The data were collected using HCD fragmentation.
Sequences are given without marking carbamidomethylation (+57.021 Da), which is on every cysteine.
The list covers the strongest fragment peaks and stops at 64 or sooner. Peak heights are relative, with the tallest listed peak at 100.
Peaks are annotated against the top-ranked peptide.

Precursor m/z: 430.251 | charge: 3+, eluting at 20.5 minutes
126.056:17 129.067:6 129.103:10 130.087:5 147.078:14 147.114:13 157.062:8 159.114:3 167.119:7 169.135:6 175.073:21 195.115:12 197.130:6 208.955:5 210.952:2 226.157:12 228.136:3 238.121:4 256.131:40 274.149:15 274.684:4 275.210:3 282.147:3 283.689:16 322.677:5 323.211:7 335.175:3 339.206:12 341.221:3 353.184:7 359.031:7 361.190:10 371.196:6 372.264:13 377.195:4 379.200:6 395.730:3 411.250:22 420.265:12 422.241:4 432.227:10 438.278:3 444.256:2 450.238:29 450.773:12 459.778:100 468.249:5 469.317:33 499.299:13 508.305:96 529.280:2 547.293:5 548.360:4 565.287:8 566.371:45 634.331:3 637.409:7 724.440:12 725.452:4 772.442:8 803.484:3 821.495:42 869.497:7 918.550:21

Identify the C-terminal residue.
K = lysine.

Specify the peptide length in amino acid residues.
13 residues.

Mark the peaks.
[(147.114, "y1"), (275.210, "y2"), (372.264, "y3"), (469.317, "y4"), (566.371, "y5"), (283.689, "y5(2+)"), (637.409, "y6"), (724.440, "y7"), (821.495, "y8"), (411.250, "y8(2+)"), (918.550, "y9"), (459.778, "y9(2+)"), (508.305, "y10(2+)"), (339.206, "y10(3+)"), (175.073, "b2"), (371.196, "b4"), (468.249, "b5"), (129.103, "y1-18"), (130.087, "y1-17"), (803.484, "y8-18"), (450.773, "y9-18(2+)"), (499.299, "y10-18(2+)"), (157.062, "b2-18"), (256.131, "b3-18"), (353.184, "b4-18"), (450.238, "b5-18"), (547.293, "b6-18"), (634.331, "b7-18"), (147.078, "a2"), (167.119, "internal PP-28"), (169.135, "internal VP-28"), (195.115, "internal PP"), (197.130, "internal VP"), (226.157, "internal PK"), (282.147, "internal PPS"), (323.211, "internal PPK"), (379.200, "internal PPPS"), (420.265, "internal PPPK")]

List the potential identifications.
SSVPPPSAPPPKK (confidence 99%)